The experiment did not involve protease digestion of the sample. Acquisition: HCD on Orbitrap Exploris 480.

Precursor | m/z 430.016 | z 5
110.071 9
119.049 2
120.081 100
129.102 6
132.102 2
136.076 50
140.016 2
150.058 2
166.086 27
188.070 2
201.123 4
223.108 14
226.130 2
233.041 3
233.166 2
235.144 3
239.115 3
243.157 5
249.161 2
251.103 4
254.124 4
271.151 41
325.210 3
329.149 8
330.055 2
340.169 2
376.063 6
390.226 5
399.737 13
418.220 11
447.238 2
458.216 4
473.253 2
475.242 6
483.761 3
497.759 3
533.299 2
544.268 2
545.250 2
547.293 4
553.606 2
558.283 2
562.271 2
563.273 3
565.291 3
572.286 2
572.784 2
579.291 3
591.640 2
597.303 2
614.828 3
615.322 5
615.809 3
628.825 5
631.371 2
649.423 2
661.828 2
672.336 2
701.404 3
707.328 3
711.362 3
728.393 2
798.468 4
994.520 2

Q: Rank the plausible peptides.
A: RNFGSYVTHETKHFIYF
Estimated confidence: secure

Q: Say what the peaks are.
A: y1 (166.086), y2 (329.149), y10++ (661.828), y11++ (711.362), b2 (271.151), b3 (418.220), b4 (475.242), b5 (562.271), b2-NH3 (254.124), b4-NH3 (458.216), b5-H2O (544.268), b5-NH3 (545.250), b6-H2O (707.328), a2 (243.157), a3 (390.226), internal VT (201.123), internal SY-CO (223.108), internal TH (239.115), internal SY (251.103), imm(H) (110.071), imm(F) (120.081), imm(Y) (136.076)

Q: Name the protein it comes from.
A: Dynein light chain 1, cytoplasmic (DYNLL1, P63167, Homo sapiens), residues 60 to 76; the same sequence is also encoded elsewhere (other genes: 1).